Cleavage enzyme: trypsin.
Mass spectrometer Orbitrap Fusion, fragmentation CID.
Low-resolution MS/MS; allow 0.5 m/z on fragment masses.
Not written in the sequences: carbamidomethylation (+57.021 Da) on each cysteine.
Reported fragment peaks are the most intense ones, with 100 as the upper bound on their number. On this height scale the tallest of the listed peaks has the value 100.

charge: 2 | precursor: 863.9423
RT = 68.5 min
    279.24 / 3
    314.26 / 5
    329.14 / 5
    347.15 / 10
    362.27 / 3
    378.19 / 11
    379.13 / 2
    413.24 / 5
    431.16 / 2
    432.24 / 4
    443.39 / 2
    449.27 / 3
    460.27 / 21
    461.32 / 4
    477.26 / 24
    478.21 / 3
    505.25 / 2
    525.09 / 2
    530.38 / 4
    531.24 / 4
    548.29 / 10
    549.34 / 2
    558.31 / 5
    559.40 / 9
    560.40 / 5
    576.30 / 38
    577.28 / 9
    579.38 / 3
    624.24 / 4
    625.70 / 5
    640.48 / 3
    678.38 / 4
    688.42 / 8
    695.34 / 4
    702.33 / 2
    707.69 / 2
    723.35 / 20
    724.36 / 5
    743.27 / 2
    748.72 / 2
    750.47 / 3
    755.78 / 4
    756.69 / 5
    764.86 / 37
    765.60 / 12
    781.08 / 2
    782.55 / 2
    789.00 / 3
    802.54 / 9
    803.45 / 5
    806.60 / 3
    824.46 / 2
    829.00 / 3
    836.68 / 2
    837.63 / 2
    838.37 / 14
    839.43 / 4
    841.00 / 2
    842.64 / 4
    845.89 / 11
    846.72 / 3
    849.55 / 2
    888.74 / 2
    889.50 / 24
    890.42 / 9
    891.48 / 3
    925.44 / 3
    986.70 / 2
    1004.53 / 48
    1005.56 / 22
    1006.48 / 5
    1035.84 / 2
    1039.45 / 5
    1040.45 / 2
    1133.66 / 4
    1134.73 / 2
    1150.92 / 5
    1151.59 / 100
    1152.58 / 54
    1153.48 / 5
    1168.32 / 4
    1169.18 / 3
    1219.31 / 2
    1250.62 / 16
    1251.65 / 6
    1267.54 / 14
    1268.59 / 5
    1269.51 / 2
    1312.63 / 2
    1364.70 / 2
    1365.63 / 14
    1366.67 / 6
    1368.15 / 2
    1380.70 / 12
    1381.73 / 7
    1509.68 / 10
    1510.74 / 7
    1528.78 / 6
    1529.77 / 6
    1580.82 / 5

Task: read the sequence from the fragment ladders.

A precursor at m/z 863.9423 with charge 2+ means a neutral mass of 1725.870 Da.

From the C-terminus, the y series, with water plus one proton (19.018) as its origin:
y 347.15: +328.13 = a gap, left open
y 460.27: +113.12 = L/I
y 559.40: +99.13 = V
y 688.42: +129.02 = E
y 802.54: +114.12 = N
y 889.50: +86.96 = S
y 1004.53: +115.03 = D
y 1151.59: +147.06 = F
y 1250.62: +99.03 = V
y 1365.63: +115.01 = D
y 1528.78: +163.15 = Y
Delta mass, final y ion to intact peptide (MH+): 198.10 = a gap (could be P + T, or V + V, in either order)

b-ion ladder, read starting at the N-terminus, from a single proton (1.007):
b 362.27: +361.26 = a gap, left open
b 477.26: +114.99 = D
b 576.30: +99.04 = V
b 723.35: +147.05 = F
b 838.37: +115.02 = D
b 925.44: +87.07 = S
b 1039.45: +114.01 = N
b 1267.54: +228.09 = a gap (could be D + L/I, or E + V, or M + P, or N + N, in either order)
b 1380.70: +113.16 = L/I
b 1509.68: +128.98 = E
b 1580.82: +71.14 = A
What remains between the final b ion and the whole peptide (MH+, less water)? 128.05 = K/Q

That gives <gap 198.10>YDVFDSNEVLEA(K/Q); these steps do not settle the rest. Read L as L or I.

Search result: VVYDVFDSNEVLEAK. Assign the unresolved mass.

Gap 198.10 -> VV (198.137)
Whole peptide: calculated 1725.846 Da, measured 1725.870.

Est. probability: 99%
Peak identities: 1151.59 y10+; 1152.58 y10+ 13C; 1004.53 y9+; 576.30 b5+; 764.86 y13++; 889.50 y8+; 477.26 b4+; 1005.56 y9+ 13C; 460.27 y4+; 723.35 b6+; 1250.62 y11+; 838.37 b7+; 1365.63 y12+; 1267.54 b11+; 1380.70 b12+; 347.15 y3+; 548.29 a5+; 1509.68 b13+; 890.42 y8+ 13C; 559.40 y5+; 577.28 b5+ 13C; 802.54 y7+; 688.42 y6+; 1381.73 b12+ 13C; 1251.65 y11+ 13C; 1528.78 y13+; 1529.77 y13+ 13C; 1366.67 y12+ 13C; 558.31 b5-H2O+; 1039.45 b9+; 803.45 y7+ 13C; 329.14 y3-H2O+; 1580.82 b14+; 724.36 b6+ 13C; 1268.59 b11+ 13C; 839.43 b7+ 13C; 461.32 y4+ 13C; 695.34 a6+; 449.27 a4+; 478.21 b4+ 13C; 362.27 b3+; 925.44 b8+; 1040.45 b9+ 13C